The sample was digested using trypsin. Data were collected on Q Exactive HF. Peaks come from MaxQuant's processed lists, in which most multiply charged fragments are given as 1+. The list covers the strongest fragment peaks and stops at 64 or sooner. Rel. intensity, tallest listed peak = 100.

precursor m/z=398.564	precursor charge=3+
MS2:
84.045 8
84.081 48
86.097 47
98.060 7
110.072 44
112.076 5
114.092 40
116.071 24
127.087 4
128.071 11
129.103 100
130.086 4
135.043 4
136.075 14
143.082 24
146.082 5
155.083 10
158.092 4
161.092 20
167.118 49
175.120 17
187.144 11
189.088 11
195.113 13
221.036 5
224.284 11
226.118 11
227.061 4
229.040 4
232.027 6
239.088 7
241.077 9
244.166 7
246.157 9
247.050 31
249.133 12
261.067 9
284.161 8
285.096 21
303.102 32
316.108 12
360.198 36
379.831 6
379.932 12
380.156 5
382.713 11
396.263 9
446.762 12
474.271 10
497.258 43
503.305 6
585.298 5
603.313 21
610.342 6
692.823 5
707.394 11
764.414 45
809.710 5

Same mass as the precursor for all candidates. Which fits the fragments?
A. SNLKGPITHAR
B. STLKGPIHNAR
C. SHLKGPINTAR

STLKGPIHNAR, labeled B.

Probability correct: 99%
Matched peaks:
175.120 y1
246.157 y2
360.198 y3
497.258 y4
249.133 y4++
610.342 y5
707.394 y6
764.414 y7
382.713 y7++
446.762 y8++
503.305 y9++
189.088 b2
158.092 y1-NH3
284.161 b3-H2O
161.092 a2
396.263 int(LKGP)
84.081 Imm-K-NH3
86.097 Imm-L/I
110.072 Imm-H